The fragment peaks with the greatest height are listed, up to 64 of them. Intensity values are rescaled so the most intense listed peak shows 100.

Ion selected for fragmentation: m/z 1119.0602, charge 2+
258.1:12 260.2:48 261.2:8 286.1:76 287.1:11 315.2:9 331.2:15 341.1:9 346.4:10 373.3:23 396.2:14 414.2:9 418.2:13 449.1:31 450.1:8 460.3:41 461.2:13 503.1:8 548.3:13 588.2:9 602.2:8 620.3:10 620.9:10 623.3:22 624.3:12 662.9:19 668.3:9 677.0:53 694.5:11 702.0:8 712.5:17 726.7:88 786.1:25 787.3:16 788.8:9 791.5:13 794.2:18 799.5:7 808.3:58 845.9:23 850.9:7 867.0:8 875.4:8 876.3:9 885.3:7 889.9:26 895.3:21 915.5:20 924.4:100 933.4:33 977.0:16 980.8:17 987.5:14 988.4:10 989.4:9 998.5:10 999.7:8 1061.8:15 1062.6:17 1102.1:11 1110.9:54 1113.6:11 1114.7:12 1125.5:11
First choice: DGLYVNGMHHDLVYYSLLK [99%]
Molecular formula: C103H153N25O29S
Mass error: +3.2 ppm
Matched intensity: 37%
Backbone bonds with an ion: 12 of 18
Protein match: Putative ribosomal N-acetyltransferase YdaF (ydaF, P96579)
Taxon: Bacillus subtilis
Order taken from the database: D1-L3, N6-M8, V13-Y14, L18-K19
Assignments:
- b3+, 286.1
- prec-NH3++, 1110.9
- b12++, 677.0
- y2+, 260.2
- y4+, 460.3
- b4+, 449.1
- y3+, 373.3
- y5+, 623.3
- b9+, 987.5
- b5+, 548.3
- y4+ isotope, 461.2
- a3+, 258.1
- y5+ isotope, 624.3
- y9+, 1113.6
- y11++, 694.5
- y8+, 998.5
- b9+ isotope, 988.4
- b4+ isotope, 450.1
- y7+, 885.3

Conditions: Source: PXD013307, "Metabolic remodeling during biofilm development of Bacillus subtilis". The sample was obtained from Bacillus subtilis subsp. subtilis NCIB 3610 = ATCC 6051 = DSM 10. The sample: strain: NCIB 3610; material: pellicle biofilm cells; time: 32 h. Enzymatic digestion was performed using trypsin. Peptide fragmentation: HCD. Fragment m/z values are accurate only to about 0.5.